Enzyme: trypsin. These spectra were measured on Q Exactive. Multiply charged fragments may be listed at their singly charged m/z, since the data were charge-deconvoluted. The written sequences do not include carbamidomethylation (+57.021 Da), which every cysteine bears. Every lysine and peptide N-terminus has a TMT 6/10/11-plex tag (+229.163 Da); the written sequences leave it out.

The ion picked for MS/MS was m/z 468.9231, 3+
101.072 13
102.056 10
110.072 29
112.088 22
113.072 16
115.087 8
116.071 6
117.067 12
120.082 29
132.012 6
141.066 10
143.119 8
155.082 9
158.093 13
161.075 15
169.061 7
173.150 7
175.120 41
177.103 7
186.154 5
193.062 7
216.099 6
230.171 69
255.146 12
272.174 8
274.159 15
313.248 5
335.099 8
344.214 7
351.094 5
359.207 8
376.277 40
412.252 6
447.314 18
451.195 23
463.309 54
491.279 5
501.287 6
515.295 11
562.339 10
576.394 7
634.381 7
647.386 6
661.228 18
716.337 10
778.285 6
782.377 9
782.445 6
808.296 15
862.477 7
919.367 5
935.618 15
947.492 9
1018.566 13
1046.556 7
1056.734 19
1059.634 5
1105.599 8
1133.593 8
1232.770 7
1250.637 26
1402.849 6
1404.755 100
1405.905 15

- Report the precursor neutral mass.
  1403.747 Da. Working: subtract the proton mass 1.00728 from the m/z, then multiply by 3.

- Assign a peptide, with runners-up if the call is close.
  NFRNEGVSPR
Match probability: 0.99

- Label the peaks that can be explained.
  102.056 imm. E, 112.088 imm. R-NH3, 120.082 imm. F, 158.093 y1-NH3, 175.120 y1, 230.171 tag ion, 255.146 y2-NH3, 272.174 y2, 344.214 b1, 359.207 y3, 491.279 b2, 515.295 y5, 647.386 b3, 947.492 b6, 1018.566 a7, 1046.556 b7, 1105.599 a8, 1133.593 b8, 1404.755 precursor

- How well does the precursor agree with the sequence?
  m/z calculated: 468.9230. Resulting error: +0.2 ppm.

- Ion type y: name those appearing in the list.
  y1, y2, y3 and y5.